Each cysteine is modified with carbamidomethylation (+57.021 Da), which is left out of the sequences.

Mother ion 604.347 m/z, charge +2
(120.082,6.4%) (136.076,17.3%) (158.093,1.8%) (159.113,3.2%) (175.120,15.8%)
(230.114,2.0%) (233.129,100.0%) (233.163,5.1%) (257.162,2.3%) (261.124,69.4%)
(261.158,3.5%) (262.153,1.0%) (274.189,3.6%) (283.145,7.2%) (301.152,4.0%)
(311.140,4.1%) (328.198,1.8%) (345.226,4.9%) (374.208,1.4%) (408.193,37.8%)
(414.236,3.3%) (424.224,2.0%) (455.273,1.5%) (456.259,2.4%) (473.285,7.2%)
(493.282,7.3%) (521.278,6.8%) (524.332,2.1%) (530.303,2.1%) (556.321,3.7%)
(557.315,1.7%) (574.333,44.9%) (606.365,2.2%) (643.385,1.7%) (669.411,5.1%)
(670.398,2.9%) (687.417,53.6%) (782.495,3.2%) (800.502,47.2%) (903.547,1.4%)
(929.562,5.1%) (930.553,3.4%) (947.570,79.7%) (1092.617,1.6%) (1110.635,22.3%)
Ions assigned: 120.082 [imm(F)], 136.076 [imm(Y)], 158.093 [y1-NH3], 175.120 [y1], 230.114 [internal TQ], 233.129 [a2], 257.162 [y2-NH3], 261.124 [b2], 261.158 [internal FL], 274.189 [y2], 283.145 [internal YF-CO], 301.152 [internal TQA], 311.140 [internal YF], 328.198 [y3-NH3], 345.226 [y3], 408.193 [b3], 414.236 [internal LTQA], 424.224 [internal YFL], 455.273 [y4-H2O], 456.259 [y4-NH3], 473.285 [y4], 493.282 [a4], 521.278 [b4], 556.321 [y5-H2O], 574.333 [y5], 669.411 [y6-H2O], 687.417 [y6], 782.495 [y7-H2O], 800.502 [y7], 929.562 [y8-H2O], 947.570 [y8], 1092.617 [y9-H2O], 1110.635 [y9]
Sequences that fit:
1. PYFLLTQAVR (prob. 0.99)
Molecular formula: C58H90N14O14
Calculated mass: 1206.6761 Da
Share of listed intensity explained: 95%
Protein match: 26S proteasome non-ATPase regulatory subunit 3 (PSMD3, O43242)
Protein's organism: Homo sapiens

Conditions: The sample material stems from Homo sapiens. Fragmentation used: HCD.